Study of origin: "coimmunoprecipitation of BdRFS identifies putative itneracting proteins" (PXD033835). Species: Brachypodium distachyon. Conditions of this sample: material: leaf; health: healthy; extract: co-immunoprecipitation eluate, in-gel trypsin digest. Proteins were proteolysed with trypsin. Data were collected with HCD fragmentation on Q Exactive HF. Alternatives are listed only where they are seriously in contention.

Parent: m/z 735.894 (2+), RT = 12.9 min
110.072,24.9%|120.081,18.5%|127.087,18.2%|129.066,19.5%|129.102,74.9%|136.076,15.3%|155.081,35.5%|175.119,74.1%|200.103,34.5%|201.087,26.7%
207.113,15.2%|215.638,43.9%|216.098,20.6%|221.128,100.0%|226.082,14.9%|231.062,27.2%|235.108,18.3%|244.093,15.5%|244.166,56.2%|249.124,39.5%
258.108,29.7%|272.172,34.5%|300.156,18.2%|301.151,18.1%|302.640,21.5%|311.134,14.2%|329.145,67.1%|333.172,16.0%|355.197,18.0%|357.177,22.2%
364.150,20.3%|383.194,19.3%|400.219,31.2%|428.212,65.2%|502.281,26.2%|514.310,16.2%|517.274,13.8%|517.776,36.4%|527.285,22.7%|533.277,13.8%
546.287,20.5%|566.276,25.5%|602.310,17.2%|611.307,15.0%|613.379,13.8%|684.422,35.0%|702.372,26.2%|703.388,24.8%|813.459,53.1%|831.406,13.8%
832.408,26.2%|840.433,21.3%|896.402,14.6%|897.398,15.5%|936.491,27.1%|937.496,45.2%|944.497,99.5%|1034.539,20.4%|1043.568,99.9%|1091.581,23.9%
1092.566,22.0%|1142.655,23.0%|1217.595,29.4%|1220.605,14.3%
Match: AGAEVVMEAVNKPR
Conf.: high, 99%
Mods: none
Calculated monoisotopic mass: 1469.7660 Da
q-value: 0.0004
Neutral mass: 1469.773 Da
Stretches of unproven order: A1-G2, N11-K12
Annotated peaks: 1043.568 (y9) | 944.497 (y8) | 175.119 (y1) | 329.145 (b4) | 428.212 (b5) | 813.459 (y7) | 684.422 (y6) | 200.103 (b3) | 272.172 (y2) | 400.219 (a5) | 258.108 (internal GAE) | 527.285 (b6) | 357.177 (internal GAEV) | 129.066 (b2) | 300.156 (internal AEV) | 301.151 (a4) | 514.310 (y4) | 311.134 (b4-H2O) | 613.379 (y5)